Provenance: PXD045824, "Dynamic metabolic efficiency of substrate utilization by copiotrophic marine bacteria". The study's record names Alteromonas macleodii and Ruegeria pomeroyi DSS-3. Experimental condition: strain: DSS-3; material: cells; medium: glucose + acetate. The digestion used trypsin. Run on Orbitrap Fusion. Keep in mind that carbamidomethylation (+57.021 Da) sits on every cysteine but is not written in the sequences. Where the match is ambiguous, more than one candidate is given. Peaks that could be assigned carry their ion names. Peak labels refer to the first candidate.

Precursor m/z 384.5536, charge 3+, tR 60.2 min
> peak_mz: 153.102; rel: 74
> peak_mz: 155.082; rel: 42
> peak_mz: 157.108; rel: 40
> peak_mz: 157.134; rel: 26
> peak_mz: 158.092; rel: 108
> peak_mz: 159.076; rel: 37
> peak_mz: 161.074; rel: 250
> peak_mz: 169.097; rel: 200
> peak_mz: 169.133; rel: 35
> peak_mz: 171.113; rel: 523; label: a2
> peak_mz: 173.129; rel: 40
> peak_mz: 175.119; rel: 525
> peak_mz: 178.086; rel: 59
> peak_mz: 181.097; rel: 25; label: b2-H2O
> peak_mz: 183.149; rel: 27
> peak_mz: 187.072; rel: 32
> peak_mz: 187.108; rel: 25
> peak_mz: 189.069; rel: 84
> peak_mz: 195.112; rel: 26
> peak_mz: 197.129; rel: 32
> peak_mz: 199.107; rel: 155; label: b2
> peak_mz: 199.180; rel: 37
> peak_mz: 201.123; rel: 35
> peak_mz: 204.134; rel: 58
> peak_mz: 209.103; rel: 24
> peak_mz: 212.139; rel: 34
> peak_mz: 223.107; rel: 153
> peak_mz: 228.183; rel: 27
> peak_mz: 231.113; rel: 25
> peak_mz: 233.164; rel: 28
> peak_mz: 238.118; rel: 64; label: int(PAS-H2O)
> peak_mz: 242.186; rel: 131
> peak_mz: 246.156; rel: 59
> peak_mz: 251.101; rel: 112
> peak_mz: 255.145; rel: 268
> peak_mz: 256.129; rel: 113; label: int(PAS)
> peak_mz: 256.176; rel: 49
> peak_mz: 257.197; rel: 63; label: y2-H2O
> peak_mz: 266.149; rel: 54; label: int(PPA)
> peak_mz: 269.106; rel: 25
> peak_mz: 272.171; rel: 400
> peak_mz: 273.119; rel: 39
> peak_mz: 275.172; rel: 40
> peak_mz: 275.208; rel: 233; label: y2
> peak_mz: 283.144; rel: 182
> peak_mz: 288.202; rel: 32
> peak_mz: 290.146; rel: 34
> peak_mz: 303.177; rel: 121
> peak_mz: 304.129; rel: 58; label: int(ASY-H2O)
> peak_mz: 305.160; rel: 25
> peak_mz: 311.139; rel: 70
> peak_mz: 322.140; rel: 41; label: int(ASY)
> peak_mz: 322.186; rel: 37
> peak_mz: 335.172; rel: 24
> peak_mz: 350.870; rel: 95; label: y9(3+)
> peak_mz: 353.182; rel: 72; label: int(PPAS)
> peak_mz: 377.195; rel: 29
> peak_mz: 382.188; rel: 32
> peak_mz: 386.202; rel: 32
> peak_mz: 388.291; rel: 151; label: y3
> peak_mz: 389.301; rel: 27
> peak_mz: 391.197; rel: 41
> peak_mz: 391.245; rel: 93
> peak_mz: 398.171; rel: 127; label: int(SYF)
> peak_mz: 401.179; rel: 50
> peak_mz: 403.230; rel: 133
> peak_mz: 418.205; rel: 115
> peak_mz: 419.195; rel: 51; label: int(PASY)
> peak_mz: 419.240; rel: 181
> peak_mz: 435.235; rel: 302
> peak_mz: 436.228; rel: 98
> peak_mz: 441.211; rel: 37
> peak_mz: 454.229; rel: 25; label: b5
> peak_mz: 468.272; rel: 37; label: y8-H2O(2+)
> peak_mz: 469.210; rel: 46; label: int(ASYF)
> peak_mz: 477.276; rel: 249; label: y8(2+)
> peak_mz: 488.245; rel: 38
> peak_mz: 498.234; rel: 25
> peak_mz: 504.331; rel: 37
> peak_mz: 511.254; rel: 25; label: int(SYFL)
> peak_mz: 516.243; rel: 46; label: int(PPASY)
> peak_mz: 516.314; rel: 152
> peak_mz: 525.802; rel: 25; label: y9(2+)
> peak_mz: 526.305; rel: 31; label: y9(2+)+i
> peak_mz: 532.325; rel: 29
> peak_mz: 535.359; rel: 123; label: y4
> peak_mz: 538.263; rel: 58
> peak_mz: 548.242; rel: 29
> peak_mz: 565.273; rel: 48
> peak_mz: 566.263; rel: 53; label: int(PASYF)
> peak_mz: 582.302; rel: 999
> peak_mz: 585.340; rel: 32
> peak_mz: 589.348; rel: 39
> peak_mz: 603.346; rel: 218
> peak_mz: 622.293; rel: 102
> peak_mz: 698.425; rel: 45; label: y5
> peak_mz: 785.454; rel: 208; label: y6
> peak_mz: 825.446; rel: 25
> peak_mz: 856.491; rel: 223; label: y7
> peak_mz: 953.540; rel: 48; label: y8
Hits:
  TPPASYFLKK (confidence 0.99)
Mods: none
Precursor error: +0.3 ppm
Intensity explained: 31%
Bond coverage: 8 of 9
From protein: Large ribosomal subunit protein uL11 (rplK, Q5LMP9)
Protein positions: 73-82
Species: Ruegeria pomeroyi
Neutral mass: 1150.639 Da
Residues the ladder does not order: none